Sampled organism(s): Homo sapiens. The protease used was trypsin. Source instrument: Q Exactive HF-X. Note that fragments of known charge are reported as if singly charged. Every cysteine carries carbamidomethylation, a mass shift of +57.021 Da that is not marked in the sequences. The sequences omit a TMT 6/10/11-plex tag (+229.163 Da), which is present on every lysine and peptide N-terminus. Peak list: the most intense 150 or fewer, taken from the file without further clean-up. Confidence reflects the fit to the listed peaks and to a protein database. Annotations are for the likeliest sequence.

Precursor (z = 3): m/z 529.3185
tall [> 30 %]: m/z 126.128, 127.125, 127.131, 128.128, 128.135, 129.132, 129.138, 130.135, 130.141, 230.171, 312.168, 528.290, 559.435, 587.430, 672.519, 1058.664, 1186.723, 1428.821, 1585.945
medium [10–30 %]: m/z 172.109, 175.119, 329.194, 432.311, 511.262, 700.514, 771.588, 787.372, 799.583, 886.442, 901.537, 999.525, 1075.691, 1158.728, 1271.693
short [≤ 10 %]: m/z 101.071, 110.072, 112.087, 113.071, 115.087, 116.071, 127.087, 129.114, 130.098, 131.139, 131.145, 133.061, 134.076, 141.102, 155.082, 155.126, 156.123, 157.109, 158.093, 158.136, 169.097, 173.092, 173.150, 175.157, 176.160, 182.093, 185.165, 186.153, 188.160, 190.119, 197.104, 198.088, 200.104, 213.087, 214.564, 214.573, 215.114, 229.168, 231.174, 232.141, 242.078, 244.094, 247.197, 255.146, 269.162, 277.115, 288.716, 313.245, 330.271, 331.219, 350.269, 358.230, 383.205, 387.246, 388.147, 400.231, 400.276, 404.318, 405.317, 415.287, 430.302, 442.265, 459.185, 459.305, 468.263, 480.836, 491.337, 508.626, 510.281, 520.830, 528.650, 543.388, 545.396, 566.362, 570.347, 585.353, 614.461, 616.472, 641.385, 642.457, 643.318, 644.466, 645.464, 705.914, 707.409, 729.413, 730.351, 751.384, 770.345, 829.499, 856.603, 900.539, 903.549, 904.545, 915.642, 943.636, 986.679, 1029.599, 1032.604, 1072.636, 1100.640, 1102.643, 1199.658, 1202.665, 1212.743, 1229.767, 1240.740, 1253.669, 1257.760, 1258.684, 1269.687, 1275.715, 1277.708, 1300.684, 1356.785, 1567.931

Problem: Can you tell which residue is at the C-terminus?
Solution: Arginine, i.e. R.

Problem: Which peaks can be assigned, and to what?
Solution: 175.12 = y1 +R, 232.14 = y2 +G, 329.19 = y3 +P, 400.23 = y4 +A, 643.32 = y6 +DQ, 730.35 = y7 +S, 787.37 = y8 +G, 886.44 = y9 +V, 999.53 = y10 +L, 587.43 = b1 +K, 700.51 = b2 +L, 799.58 = b3 +V, 856.60 = b4 +G, 943.64 = b5 +S, 1058.66 = b6 +D, 1186.72 = b7 +Q, 1257.76 = b8 +A, 157.11 = y1-18, 158.09 = y1-17, 215.11 = y2-17, 312.17 = y3-17, 383.21 = y4-17, 511.26 = y5-17, 770.35 = y8-17, 520.83 = b6-18^2, 585.35 = b7-17^2, 1240.74 = b8-17, 559.44 = a1, 672.52 = a2, 771.59 = a3, 915.64 = a5, 1158.73 = a7, 1229.77 = a8, 1585.95 = precursor, 127.09 = int. PG-28, 141.10 = int. AP-28, 155.08 = int. PG, 169.10 = int. AP, 172.11 = int. QA-28, 200.10 = int. QA, 244.09 = int. DQ, 388.15 = int. GSDQ, 101.07 = imm(Q), 112.09 = imm(R-17), 129.11 = imm(R), 230.17 = cleaved tag, 126.13 = reporter, 127.13 = reporter, 127.13 = reporter, 128.13 = reporter, 128.14 = reporter, 129.13 = reporter, 129.14 = reporter, 130.14 = reporter, 130.14 = reporter, 131.14 = reporter, 131.15 = reporter, 231.17 = cleaved tag 13C

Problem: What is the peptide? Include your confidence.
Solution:
* KLVGSDQAPGR - 99%

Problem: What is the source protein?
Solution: Rab-like protein 6 (RABL6, Q3YEC7), residues 7 to 17.

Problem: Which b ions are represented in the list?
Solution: b1, b2, b3, b4, b5, b6, b7 and b8.